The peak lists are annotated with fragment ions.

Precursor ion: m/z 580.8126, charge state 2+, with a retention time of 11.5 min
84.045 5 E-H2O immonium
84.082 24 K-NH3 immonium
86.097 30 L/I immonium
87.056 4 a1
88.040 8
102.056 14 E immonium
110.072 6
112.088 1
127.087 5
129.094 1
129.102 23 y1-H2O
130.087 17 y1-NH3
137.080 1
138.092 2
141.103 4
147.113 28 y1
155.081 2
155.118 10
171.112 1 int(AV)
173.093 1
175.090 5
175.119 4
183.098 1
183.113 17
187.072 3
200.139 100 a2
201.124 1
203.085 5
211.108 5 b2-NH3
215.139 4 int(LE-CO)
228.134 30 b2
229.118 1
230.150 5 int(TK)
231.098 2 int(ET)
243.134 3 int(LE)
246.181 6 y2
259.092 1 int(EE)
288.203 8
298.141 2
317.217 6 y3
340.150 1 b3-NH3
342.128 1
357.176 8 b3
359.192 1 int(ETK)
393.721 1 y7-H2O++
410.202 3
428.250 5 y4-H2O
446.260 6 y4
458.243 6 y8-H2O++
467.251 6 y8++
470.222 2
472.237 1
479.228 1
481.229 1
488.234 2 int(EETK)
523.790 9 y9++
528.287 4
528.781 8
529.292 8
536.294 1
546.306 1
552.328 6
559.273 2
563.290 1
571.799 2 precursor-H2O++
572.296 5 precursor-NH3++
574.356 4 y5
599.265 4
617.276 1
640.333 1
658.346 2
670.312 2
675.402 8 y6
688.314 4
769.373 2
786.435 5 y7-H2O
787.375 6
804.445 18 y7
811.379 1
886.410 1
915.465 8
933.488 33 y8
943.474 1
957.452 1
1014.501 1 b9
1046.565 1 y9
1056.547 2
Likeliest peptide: NLEETKEAVK [firm]
Modified residues: none | Monoisotopic mass: 1159.6085 Da | Precursor error: +1.9 ppm | Cleavages seen: 9 of 9 | Organism: Myxococcus xanthus | Precursor neutral mass: 1159.611 Da | Stretches of unproven order: none

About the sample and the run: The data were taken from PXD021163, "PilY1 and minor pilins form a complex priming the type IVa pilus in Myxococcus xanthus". Species of origin: Myxococcus xanthus DK 1622. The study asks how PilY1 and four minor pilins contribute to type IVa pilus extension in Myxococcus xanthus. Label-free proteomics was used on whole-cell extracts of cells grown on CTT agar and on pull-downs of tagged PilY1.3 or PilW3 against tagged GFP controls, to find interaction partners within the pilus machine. Conditions of this sample: strain: DK1622 derivative. Enzyme: trypsin. Analysis was carried out on Q Exactive.